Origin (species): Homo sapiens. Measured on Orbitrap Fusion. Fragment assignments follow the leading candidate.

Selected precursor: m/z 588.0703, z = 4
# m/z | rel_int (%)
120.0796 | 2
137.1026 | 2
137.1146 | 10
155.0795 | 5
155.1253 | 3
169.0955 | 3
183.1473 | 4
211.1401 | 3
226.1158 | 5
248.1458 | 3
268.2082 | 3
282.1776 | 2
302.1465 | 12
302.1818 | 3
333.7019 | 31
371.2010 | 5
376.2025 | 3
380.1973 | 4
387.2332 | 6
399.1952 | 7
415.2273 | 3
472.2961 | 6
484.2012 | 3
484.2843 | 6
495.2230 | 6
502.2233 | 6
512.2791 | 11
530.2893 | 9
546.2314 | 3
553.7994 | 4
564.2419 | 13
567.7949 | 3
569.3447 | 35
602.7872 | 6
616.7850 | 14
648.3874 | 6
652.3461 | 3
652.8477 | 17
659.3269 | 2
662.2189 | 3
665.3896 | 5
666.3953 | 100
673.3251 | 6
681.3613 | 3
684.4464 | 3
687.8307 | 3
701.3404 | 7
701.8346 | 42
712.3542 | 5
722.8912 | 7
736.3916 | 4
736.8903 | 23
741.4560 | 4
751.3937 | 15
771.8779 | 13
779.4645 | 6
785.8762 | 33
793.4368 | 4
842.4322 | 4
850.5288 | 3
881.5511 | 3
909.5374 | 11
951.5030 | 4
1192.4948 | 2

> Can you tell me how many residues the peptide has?
Length: 21 residues.

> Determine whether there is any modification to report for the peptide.
Yes, the peptide bears a heavy SILAC label on K1, phosphorylation on S5, a heavy SILAC label on R8 and a heavy SILAC label on K21.

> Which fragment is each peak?
120.0796: F immonium
137.1146: y1-H2O
155.0795: int. GP
155.1253: y1
169.0955: int. PA
183.1473: int. PI-CO
211.1401: int. PI
226.1158: int. GPA
248.1458: b2-NH3
268.2082: y2
282.1776: int. PAL
302.1465: int. PGF
333.7019: y6++
380.1973: b3
399.1952: int. PPGF
415.2273: int. PGFI
472.2961: y4
495.2230: b4
512.2791: int. PPGFI
564.2419: b5-H3PO4
567.7949: b10-H3PO4++
569.3447: y5
616.7850: b10++
652.8477: b12-H3PO4++
662.2189: b5
666.3953: y6
673.3251: b11++
701.8346: b12++
736.8903: b14-H3PO4++
785.8762: b14++
793.4368: b15-H3PO4++
842.4322: b15++
850.5288: y8

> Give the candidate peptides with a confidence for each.
K[+8.0142]QDDS[+79.9663]PPR[+10.0083]PIIGPALPPGFIK[+8.0142], probability 0.99

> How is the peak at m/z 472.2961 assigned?
Peak m/z 472.2961 -> y4: the last 4 residues (GFIK), charge 1+.